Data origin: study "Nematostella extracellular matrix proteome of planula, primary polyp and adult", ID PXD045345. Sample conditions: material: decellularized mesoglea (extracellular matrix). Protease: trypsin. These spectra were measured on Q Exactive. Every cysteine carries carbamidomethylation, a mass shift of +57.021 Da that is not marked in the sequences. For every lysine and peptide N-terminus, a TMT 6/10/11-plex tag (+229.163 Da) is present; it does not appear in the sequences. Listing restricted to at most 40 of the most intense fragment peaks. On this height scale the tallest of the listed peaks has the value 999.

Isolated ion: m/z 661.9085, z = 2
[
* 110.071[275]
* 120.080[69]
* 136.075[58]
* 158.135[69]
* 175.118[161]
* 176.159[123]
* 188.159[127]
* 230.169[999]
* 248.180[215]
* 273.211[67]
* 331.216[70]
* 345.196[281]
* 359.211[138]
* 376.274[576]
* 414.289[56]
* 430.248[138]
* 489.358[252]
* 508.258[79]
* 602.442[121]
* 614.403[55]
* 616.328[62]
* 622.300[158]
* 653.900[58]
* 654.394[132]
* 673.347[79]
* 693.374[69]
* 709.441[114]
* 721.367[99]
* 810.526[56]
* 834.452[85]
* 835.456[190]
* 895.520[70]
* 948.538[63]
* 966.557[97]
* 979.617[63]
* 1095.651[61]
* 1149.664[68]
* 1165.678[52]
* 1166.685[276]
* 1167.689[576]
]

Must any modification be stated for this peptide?
None.

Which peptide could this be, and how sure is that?
DYNVLLK (almost certain)

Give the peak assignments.
136.075 Imm-Y
230.169 cleaved tag
345.196 b1
376.274 y1
489.358 y2
508.258 b2
602.442 y3
622.300 b3
693.374 a4
721.367 b4
834.452 b5